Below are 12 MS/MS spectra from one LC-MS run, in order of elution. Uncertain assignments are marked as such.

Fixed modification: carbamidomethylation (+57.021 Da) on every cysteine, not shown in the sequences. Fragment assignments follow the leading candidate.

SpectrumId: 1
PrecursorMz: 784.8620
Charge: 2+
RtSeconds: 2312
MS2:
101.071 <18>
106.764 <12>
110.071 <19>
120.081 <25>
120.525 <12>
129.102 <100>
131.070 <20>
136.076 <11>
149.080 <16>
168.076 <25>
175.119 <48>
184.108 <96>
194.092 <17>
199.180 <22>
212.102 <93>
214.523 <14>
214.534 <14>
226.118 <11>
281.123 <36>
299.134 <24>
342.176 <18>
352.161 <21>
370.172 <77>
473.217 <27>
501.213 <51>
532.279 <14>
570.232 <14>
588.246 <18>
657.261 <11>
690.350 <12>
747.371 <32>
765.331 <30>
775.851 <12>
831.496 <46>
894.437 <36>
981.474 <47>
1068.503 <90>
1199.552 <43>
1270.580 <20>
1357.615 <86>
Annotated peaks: 101.071: a1, 120.081: imm(F), 175.119: y1, 184.108: a2, 194.092: b2-18, 212.102: b2, 281.123: b3-18, 299.134: b3, 342.176: a4, 352.161: b4-18, 370.172: b4, 473.217: a5, 501.213: b5, 532.279: y6, 570.232: b6-18, 588.246: b6, 657.261: b7-18, 690.350: y8, 747.371: y9, 775.851: parent-18^2, 894.437: y10, 981.474: y11, 1068.503: y12, 1199.552: y13, 1270.580: y14, 1357.615: y15
Peptide: QT[Dehydrated]SAMSSFGGTGGGSVR
ID confidence: 0.85
Chemical formula: C63H101N21O24S
Error: +2.9 ppm
Share of listed intensity explained: 74%
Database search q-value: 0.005
Protein: Keratin, type I cytoskeletal 19 (Krt19, P19001)
Measured neutral mass: 1567.709 Da

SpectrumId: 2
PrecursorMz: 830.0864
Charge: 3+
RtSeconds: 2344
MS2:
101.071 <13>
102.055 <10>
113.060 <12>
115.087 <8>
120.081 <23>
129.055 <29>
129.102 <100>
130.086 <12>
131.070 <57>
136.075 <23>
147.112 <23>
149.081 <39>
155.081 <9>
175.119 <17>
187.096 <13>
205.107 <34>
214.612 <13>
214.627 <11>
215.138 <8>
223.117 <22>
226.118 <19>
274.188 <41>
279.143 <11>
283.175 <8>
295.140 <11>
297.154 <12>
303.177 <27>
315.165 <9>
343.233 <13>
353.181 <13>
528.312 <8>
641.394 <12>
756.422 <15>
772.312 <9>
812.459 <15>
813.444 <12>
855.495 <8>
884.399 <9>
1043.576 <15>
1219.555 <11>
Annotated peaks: 101.071: imm(Q), 102.055: imm(E), 129.102: y1-18, 130.086: y1-17, 147.112: y1, 343.233: y3, 528.312: y5, 641.394: y6, 756.422: y7, 855.495: y8, 1043.576: y10, 1219.555: b11
Peptide: LSKPSEQM[Oxidation]TSNPQSTVDLGQPVK isolated at M+1
ID confidence: 0.90
Chemical formula: C104H175N29O39S
Share of listed intensity explained: 32%
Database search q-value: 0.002
Protein: Nucleolus and neural progenitor protein (Nepro, Q8R2U2)
Measured neutral mass: 2487.237 Da (M+1 peak)

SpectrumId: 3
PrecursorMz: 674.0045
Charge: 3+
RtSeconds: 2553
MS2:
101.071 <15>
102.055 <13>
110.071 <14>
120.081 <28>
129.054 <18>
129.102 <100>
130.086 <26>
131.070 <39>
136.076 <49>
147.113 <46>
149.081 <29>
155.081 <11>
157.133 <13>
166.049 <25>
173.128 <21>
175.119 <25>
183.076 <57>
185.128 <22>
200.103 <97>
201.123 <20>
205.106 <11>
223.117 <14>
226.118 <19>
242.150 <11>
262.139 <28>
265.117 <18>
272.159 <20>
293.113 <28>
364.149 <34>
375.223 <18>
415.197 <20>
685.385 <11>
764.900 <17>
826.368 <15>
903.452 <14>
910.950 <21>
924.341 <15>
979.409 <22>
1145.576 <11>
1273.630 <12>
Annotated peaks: 101.071: imm(Q), 102.055: imm(E), 129.102: y1-18, 130.086: y1-17, 136.076: imm(Y), 147.113: y1, 183.076: b2-17, 200.103: b2, 262.139: y2, 364.149: YEA internal, 375.223: y3, 764.900: y12^2, 903.452: y7, 910.950: y14^2, 1145.576: y8, 1273.630: y9
Peptide: AQYEALAQK[Glutaryl]NREELDK
ID confidence: 0.90
Chemical formula: C86H138N24O32
Error: +0.4 ppm
Share of listed intensity explained: 54%
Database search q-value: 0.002
Protein: Keratin, type I cytoskeletal 18 (Krt18, P05784)
Measured neutral mass: 2018.992 Da

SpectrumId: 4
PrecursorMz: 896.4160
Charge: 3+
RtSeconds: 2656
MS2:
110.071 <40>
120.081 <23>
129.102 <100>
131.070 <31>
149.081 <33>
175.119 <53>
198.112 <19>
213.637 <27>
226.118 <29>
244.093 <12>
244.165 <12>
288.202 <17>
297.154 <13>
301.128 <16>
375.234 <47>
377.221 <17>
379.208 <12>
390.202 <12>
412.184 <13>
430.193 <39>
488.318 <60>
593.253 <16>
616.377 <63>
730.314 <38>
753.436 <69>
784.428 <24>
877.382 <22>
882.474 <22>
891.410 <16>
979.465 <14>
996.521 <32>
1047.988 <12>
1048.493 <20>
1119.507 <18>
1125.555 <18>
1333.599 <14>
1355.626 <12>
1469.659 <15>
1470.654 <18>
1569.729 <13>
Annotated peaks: 110.071: imm(H), 120.081: imm(F), 149.081: b3-18^2, 175.119: y1, 244.093: EN internal, 288.202: y2, 297.154: b3-18, 301.128: YH internal, 375.234: y3, 377.221: y6^2, 379.208: HQL internal, 390.202: FK[Glutaryl] internal, 412.184: b4-18, 430.193: b4, 488.318: y4, 593.253: b5, 616.377: y5, 730.314: b6, 753.436: y6, 877.382: b7, 882.474: y7, 979.465: y15^2, 996.521: y8, 1047.988: y16^2, 1048.493: y16^2 iso1, 1119.507: b8, 1125.555: y9, 1333.599: b10, 1469.659: y12, 1470.654: y12 iso1
Peptide: ADKDYHFK[Glutaryl]VDNDENEHQLSLR
ID confidence: 0.90
Chemical formula: C115H171N33O42
Error: +0.1 ppm
Share of listed intensity explained: 74%
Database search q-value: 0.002
Protein: Nucleophosmin (Npm1, Q61937)
Measured neutral mass: 2686.226 Da

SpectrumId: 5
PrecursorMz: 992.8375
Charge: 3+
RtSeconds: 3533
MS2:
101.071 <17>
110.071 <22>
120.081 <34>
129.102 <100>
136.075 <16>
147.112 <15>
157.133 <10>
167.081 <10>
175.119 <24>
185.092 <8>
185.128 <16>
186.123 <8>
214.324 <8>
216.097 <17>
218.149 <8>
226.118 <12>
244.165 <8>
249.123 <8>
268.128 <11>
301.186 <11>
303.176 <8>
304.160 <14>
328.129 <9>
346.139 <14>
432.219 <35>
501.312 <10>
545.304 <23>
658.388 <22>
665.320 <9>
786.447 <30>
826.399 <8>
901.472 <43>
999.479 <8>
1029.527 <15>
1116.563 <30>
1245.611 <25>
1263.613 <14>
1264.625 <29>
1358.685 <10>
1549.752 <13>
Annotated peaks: 101.071: imm(Q), 120.081: imm(F), 157.133: a2, 167.081: PS-18 internal, 175.119: y1, 185.092: PS internal, 185.128: b2, 216.097: SQ internal, 244.165: a3, 304.160: y2, 432.219: y3, 545.304: y4, 658.388: y5, 786.447: y6, 901.472: y7, 1029.527: y8, 1116.563: y9, 1245.611: y10, 1264.625: b24-17^2, 1358.685: y11
Peptide: LASSEGFQKPSASLSQLESQN[Deamidated]QLLQER
ID confidence: 0.90
Chemical formula: C126H206N36O47
Error: +2.4 ppm
Share of listed intensity explained: 57%
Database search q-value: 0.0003
Protein: Cingulin (Cgn, P59242)
Measured neutral mass: 2975.491 Da

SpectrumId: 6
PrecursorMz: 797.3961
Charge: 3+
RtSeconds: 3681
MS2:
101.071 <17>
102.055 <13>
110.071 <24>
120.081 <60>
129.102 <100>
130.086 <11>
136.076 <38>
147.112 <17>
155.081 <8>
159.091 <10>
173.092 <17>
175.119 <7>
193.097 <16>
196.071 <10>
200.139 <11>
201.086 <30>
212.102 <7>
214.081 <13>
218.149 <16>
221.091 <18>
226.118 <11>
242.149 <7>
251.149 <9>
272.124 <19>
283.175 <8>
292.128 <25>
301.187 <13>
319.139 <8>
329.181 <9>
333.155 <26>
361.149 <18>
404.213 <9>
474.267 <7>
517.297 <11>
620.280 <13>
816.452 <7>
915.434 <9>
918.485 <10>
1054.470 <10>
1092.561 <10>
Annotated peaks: 101.071: imm(Q), 102.055: imm(E), 120.081: imm(F), 129.102: y1-18, 130.086: y1-17, 147.112: y1, 196.071: b2-18, 200.139: y2-18, 214.081: b2, 218.149: y2, 329.181: y3-18, 333.155: a3, 361.149: b3, 404.213: y4, 517.297: y5, 918.485: y9
Peptide: [Acetyl]-NGFIQSLKDDPSQSTNVLGEAK
ID confidence: 0.40
Measured neutral mass: 2389.166 Da

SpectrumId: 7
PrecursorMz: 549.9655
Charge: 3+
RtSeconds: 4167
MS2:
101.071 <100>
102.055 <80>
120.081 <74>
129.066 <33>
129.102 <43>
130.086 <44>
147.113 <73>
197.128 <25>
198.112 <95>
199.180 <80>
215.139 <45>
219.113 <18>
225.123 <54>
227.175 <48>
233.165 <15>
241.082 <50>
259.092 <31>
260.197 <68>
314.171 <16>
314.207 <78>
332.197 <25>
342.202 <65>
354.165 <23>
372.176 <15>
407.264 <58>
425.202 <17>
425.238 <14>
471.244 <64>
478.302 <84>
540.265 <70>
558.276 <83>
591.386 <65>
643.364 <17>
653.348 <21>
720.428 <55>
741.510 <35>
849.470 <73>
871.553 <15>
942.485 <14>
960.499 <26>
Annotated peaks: 101.071: imm(Q), 102.055: imm(E), 120.081: imm(F), 129.102: y1-18, 130.086: y1-17, 147.113: y1, 215.139: a1, 219.113: AF internal, 241.082: EE-18 internal, 259.092: EE internal, 260.197: y2, 314.171: EIA internal, 314.207: a2, 332.197: IAF internal, 342.202: b2, 354.165: EEI-18 internal, 372.176: EEI internal, 407.264: y3, 425.238: y7^2, 471.244: b3, 478.302: y4, 540.265: b4-18, 558.276: b4, 591.386: y5, 653.348: b5-18, 720.428: y6, 849.470: y7, 960.499: y8-17
Peptide: K[Glutaryl]VESLQEEIAFLK
ID confidence: 0.90
Chemical formula: C75H122N16O25
Error: -1.2 ppm
Share of listed intensity explained: 77%
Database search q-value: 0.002
Protein: Vimentin (Vim, P20152)
Measured neutral mass: 1646.875 Da

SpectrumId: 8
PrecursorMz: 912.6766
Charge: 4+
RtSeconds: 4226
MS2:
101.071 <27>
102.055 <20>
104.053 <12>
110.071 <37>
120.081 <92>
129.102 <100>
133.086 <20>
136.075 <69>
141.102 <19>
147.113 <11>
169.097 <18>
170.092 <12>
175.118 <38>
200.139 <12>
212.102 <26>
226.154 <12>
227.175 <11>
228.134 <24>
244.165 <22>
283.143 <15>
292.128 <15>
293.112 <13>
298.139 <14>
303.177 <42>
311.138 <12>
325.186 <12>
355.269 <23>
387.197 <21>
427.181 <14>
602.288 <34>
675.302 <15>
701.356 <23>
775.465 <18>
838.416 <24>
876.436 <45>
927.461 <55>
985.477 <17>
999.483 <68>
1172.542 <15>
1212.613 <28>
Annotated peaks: 101.071: imm(Q), 102.055: imm(E), 110.071: imm(H), 120.081: imm(F), 136.075: imm(Y), 141.102: PA-28 internal, 169.097: PA internal, 175.118: y1, 227.175: LI internal, 228.134: LGG internal, 298.139: PAE internal, 355.269: b3, 387.197: y3, 427.181: PAEE internal, 602.288: y5, 701.356: y6, 775.465: b7, 838.416: y7, 876.436: y16^2, 985.477: y8, 1212.613: y11
Peptide: KLIYGTVTEDNEDEDGDPAEELGGLFHVSQPDR isolated at M+2
ID confidence: 0.80
Next best: KLIYGTVTEDN[Deamidated]EDEDGDPAEELGGLFHVSQPDR isolated at M+1 - 0.10
A deamidated peptide is hard to tell from a heavier isotope of the unmodified one.
Protein: MKIAA0187 protein (Bms1, Q6ZQH0)
Measured neutral mass: 3646.677 Da (M+2 peak)

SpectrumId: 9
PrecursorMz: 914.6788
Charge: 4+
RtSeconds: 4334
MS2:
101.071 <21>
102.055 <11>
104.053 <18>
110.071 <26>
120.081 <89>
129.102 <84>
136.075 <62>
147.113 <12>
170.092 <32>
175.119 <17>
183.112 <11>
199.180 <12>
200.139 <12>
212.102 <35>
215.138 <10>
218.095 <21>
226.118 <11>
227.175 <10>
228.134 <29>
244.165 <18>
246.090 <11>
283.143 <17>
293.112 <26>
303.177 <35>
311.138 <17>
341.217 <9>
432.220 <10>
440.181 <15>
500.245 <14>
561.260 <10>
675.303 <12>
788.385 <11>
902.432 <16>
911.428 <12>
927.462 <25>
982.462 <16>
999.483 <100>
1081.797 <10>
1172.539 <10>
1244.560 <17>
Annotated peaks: 101.071: imm(Q), 102.055: imm(E), 104.053: imm(M), 120.081: imm(F), 136.075: imm(Y), 175.119: y1, 199.180: IL-28 internal, 200.139: LN-28 internal, 212.102: PN internal, 227.175: IL internal, 228.134: LN internal, 283.143: FY-28 internal, 293.112: YE internal, 303.177: y2, 311.138: FY internal, 341.217: ILN internal, 432.220: y3, 440.181: FYE internal, 500.245: y8^2, 561.260: y4, 675.303: y5, 788.385: y6, 902.432: y7, 982.462: y8-17, 999.483: y8
Peptide: ADAQQNK[Propionyl]FNKDQQSAFYEILNM[Oxidation]PNLNEEQR
ID confidence: 0.20
Next best: ADAQQNKFNK[Propionyl]DQQSAFYEILNM[Oxidation]PNLNEEQR - 0.15
Too few site-determining ions to place the modification firmly.
Measured neutral mass: 3654.686 Da

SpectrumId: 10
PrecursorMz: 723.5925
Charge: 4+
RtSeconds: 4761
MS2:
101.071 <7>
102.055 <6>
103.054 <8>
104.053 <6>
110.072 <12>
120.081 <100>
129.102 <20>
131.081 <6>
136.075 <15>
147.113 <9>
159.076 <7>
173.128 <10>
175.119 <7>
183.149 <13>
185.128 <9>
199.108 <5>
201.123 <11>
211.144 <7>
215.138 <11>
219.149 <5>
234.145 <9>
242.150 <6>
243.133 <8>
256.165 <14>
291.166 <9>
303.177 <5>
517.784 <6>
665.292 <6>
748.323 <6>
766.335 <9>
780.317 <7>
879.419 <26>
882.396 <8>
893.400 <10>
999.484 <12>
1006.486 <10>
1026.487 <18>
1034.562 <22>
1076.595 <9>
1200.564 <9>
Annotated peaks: 102.055: imm(E), 104.053: imm(M), 110.072: imm(H), 120.081: imm(F), 129.102: y1-18, 131.081: SA-28 internal, 147.113: y1, 159.076: SA internal, 173.128: SL-28 internal, 199.108: b2-17, 201.123: SL internal, 234.145: y2, 291.166: y3, 665.292: y6, 748.323: b7-18, 766.335: b7, 780.317: y7, 879.419: b8, 882.396: y16^2, 893.400: y8, 1006.486: y9, 1026.487: b9, 1200.564: y11
Peptide: KSFNDSSLFVSAEEFGHLLDENMGSK isolated at M+3
ID confidence: 0.90
Chemical formula: C126H190N32O44S
Share of listed intensity explained: 66%
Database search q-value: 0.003
Protein: CCAAT/enhancer-binding protein zeta (Cebpz, P53569)
Measured neutral mass: 2890.341 Da (M+3 peak)

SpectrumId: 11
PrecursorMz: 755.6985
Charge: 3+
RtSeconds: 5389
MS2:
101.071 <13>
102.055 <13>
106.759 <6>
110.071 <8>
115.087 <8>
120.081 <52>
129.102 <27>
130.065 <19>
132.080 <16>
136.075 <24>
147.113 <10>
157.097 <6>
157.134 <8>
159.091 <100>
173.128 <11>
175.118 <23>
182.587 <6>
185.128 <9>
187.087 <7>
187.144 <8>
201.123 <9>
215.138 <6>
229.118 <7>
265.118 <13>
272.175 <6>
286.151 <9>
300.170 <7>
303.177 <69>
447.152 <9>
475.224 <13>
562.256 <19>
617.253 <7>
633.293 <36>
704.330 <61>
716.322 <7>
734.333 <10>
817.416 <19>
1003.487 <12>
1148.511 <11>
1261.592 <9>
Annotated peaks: 101.071: imm(Q), 102.055: a1, 129.102: GV-28 internal, 136.075: imm(Y), 157.097: GV internal, 157.134: LA-28 internal, 159.091: imm(W), 175.118: y1, 185.128: LA internal, 201.123: DL-28 internal, 229.118: DL internal, 265.118: a2, 272.175: LW-28 internal, 286.151: y2-17, 300.170: LW internal, 303.177: y2, 447.152: b4-18, 475.224: y4, 562.256: y5, 617.253: b6-18, 633.293: y6, 704.330: y7, 716.322: b7-18, 734.333: b7, 817.416: y8, 1003.487: y9, 1148.511: b11, 1261.592: b12
Peptide: EYGDLGVEGVELWLAASGDQR isolated at M+1
ID confidence: 0.99
Chemical formula: C99H150N26O35
Share of listed intensity explained: 78%
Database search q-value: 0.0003
Protein: WD repeat-containing protein 90 (Wdr90, Q6ZPG2)
Measured neutral mass: 2264.074 Da (M+1 peak)

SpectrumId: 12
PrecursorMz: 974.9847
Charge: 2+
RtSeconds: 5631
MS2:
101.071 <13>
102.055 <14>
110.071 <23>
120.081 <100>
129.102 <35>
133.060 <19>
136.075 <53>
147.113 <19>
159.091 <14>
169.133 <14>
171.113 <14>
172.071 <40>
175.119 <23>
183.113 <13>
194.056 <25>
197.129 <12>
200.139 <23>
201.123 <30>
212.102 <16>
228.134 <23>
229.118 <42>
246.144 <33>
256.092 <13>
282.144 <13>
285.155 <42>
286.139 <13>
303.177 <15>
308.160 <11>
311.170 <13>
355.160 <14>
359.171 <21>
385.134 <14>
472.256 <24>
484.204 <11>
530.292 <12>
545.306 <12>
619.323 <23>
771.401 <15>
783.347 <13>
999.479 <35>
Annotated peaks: 102.055: imm(E), 120.081: imm(F), 133.060: y1, 201.123: a2, 228.134: y2-18, 229.118: b2, 246.144: y2, 285.155: IGN internal, 286.139: b3, 355.160: b4-18, 359.171: PFN internal, 472.256: PFNL internal, 484.204: b5-18, 530.292: y5, 619.323: PFNLF internal, 783.347: b8-18
Peptide: VEGSEPTTPFNLFIGNLN
ID confidence: 0.90
Chemical formula: C88H133N21O29
Error: -1.5 ppm
Share of listed intensity explained: 48%
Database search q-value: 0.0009
Protein: Nucleolin (Ncl, P09405)
Measured neutral mass: 1947.955 Da

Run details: Material from Mus musculus was analysed. Cells dual crosslinked (DSG, formaldehyde), anti-FOXA2 or IgG immunoprecipitation, on-bead trypsin digestion, C18 cleanup; Dionex UltiMate 3000 UHPLC with Q Exactive HF, DDA top 10, HCD 28%, MS1 400-1600 m/z. Sample conditions: strain: Fh1-/- clone 1 cell line; material: cells; genotype: Fh1 knockout; time: 48 hours culture; extract: RIME immunoprecipitation, on-bead tryptic digest. The protease here was trypsin. Acquisition details: instrument Q Exactive HF, fragmentation HCD.